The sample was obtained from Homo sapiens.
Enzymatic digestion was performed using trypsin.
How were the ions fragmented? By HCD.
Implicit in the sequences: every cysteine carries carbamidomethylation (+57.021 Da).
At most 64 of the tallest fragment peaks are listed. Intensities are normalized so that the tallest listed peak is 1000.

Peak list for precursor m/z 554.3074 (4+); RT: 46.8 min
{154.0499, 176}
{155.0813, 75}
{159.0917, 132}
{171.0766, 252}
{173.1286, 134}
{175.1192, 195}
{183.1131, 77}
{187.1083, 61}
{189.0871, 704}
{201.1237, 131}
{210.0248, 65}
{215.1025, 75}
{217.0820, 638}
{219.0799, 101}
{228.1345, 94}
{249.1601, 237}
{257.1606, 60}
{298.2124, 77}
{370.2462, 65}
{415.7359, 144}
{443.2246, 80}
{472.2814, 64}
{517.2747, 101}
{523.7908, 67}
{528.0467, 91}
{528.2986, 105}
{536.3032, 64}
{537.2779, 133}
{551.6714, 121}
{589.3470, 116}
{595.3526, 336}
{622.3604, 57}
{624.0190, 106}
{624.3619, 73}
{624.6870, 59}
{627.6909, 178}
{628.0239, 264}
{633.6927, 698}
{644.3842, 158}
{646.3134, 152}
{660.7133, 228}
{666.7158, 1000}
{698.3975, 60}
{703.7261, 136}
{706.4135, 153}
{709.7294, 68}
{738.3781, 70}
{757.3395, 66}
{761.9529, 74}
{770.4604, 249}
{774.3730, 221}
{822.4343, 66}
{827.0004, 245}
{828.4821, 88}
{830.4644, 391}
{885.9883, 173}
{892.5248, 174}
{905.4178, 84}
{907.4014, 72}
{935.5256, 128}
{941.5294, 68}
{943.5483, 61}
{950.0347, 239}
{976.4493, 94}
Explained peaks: [(528.2986, "y8^2"), (706.4135, "y11^2 +IRS"), (770.4604, "y12^2 +K"), (827.0004, "y13^2 +L"), (551.6714, "y13^3"), (892.5248, "y14^2 +M"), (595.3526, "y14^3"), (950.0347, "y15^2 +D"), (633.6927, "y15^3"), (666.7158, "y16^3 +V"), (709.7294, "y17^3 +E"), (217.0820, "b2 +SE"), (187.1083, "y2-NH3"), (761.9529, "y12-NH3^2"), (941.5294, "y15-NH3^2"), (189.0871, "a2"), (215.1025, "int VD")]
Hits: {"SEVDMLKIRSEFKRKYGK": "90%"}
Modified residues: none; Precursor error: +0.6 ppm; Explained intensity: 47%; Observed mass: 2213.200 Da